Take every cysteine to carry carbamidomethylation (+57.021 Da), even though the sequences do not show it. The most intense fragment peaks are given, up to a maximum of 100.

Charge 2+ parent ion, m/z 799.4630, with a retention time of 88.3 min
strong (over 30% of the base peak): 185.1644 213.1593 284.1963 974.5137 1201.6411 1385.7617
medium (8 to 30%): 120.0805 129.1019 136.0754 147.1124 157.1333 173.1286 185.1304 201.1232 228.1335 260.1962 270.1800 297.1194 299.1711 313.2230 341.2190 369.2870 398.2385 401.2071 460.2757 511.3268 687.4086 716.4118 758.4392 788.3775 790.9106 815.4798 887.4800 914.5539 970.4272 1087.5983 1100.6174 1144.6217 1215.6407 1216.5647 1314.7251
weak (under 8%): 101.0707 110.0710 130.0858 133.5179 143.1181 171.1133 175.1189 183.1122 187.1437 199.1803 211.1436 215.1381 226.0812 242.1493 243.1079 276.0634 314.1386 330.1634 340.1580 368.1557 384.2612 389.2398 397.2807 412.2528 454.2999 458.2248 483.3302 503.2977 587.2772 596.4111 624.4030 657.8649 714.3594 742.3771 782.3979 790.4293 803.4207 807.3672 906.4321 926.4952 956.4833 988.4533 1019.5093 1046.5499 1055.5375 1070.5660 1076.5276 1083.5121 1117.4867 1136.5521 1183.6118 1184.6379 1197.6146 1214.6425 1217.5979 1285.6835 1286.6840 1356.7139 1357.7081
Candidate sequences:
1. VIALGGISEANLAEIK	very high, 99%
Elemental formula: C71H124N18O23 | Theoretical neutral mass: 1596.9087 Da | Precursor mass error: +1.7 ppm | Intensity explained: 65% | Neutral mass: 1596.911 Da | Order taken from the database: V1-I2, N11-L12
Peak identities:
  1201.6411 y12
  284.1963 b3
  974.5137 y9
  213.1593 b2
  185.1644 a2
  1385.7617 y14
  1144.6217 y11
  1314.7251 y13
  129.1019 y1-18
  147.1124 y1
  758.4392 y7
  887.4800 y8
  1087.5983 y10
  341.2190 LGGI internal
  299.1711 ANL internal
  511.3268 b6
  260.1962 y2
  201.1232 IS internal
  460.2757 y4
  173.1286 IS-28 internal
  228.1335 NL internal
  369.2870 a4
  687.4086 y6
  242.1493 ALG internal
  389.2398 y3
  130.0858 y1-17
  483.3302 a6
  397.2807 b4
  171.1133 LG internal
  143.1181 LG-28 internal
  330.1634 ISE internal
  657.8649 y13(2+)
  1070.5660 y10-17
  183.1122 IS-18 internal
  596.4111 a7
  624.4030 b7
  454.2999 b5

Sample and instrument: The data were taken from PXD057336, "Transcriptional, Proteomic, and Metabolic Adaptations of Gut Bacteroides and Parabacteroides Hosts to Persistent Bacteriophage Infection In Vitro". Digestion protease: trypsin. The measurements used Orbitrap Exploris 480 as the mass spectrometer and HCD for fragmentation.